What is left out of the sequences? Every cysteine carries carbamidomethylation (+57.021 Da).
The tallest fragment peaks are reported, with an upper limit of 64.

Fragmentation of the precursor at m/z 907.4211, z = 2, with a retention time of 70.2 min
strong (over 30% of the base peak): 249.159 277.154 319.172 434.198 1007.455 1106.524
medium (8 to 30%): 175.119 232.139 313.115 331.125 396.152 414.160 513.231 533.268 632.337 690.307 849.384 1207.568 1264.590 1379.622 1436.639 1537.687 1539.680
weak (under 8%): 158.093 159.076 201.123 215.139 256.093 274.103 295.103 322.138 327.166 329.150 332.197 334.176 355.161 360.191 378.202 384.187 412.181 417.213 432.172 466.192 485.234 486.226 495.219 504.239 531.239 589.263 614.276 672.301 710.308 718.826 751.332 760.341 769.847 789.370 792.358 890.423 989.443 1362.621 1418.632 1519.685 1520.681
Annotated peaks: 158.09 = y_1-NH3; 159.08 = internal TG; 175.12 = y_1; 201.12 = internal TV; 215.14 = internal LT; 232.14 = y_2; 249.16 = a_2; 256.09 = internal TGN(deam)-H2O; 274.10 = internal TGN(deam); 277.15 = b_2; 319.17 = y_3; 331.13 = internal TGN(deam)G; 360.19 = b_3-H2O; 378.20 = b_3; 417.21 = b_4-H2O; 434.20 = y_4; 533.27 = y_5; 589.26 = b_6-H2O; 632.34 = y_6; 690.31 = y_14^2; 710.31 = y_15-NH3^2; 718.83 = y_15^2; 760.34 = y_16-H2O^2; 789.37 = b_8-H2O; 792.36 = y_7; 849.38 = y_8; 890.42 = b_9-H2O; 989.44 = y_10-H2O; 1007.46 = y_10; 1106.52 = y_11; 1207.57 = y_12; 1264.59 = y_13; 1362.62 = b_14-H2O; 1379.62 = y_14; 1418.63 = y_15-H2O; 1436.64 = y_15; 1519.69 = y_16-H2O; 1537.69 = y_16
Peptide: YLTGN(deam)GTVTGGCVVDSGR [99%]
Modified residues: deamidation on N5
Molecular formula: C74H120N22O29S
Monoisotopic mass: 1812.8312 Da
Matched intensity: 83%
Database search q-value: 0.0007
Source protein: O-acetylhomoserine aminocarboxypropyltransferase (SPO1431, Q5LTI3)
Position in protein: 211-228
Precursor neutral mass: 1812.828 Da

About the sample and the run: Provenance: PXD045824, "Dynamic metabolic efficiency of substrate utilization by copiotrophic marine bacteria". Species in the dataset: Alteromonas macleodii and Ruegeria pomeroyi DSS-3. Sample conditions: strain: DSS-3; material: cells; medium: acetate. Protease: trypsin. The measurements were made on Orbitrap Fusion.